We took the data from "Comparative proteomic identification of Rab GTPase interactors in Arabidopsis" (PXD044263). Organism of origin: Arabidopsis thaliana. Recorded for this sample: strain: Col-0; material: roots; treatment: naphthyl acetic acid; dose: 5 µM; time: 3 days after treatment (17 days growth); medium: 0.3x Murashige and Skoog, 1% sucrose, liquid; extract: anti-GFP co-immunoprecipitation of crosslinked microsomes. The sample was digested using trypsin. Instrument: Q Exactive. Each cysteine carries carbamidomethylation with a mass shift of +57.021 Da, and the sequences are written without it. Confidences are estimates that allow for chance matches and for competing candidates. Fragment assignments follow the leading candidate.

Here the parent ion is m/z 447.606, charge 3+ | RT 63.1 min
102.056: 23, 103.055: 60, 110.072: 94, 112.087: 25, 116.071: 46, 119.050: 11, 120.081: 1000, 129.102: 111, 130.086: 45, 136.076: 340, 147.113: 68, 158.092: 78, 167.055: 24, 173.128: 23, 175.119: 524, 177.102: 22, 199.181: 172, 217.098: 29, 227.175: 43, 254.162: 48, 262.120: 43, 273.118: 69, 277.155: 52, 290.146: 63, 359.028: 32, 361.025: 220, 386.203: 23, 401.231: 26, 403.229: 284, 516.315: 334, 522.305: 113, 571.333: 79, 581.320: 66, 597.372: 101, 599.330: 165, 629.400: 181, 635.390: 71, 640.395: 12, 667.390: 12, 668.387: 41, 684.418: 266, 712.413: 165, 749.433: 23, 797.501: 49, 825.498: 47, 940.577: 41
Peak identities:
y1 +R: 175.119
y2 +D: 290.146
y3 +L: 403.229
y4 +L: 516.315
y5 +L: 629.400
y8 +PTI: 940.577
y10^2+ +PR: 597.372
b3 +FPR: 401.231
b5 +PT: 599.330
b6 +I: 712.413
b7 +L: 825.498
y1-17: 158.092
y2-17: 273.118
y3-17: 386.203
b5-18: 581.320
a5: 571.333
a6: 684.418
a7: 797.501
IL-28 internal: 199.181
IL internal: 227.175
PR internal: 254.162
immonium R-17: 112.087
immonium F: 120.081
Likeliest peptide: FPRPTILLLDR 90%; else FPRPTILIIDR 10%
Modified residues: none | Elemental formula: C63H105N17O15 | Monoisotopic mass: 1339.7976 Da | Cleavages seen: 8 of 10 | Stretches of unproven order: P2-R3, P4-T5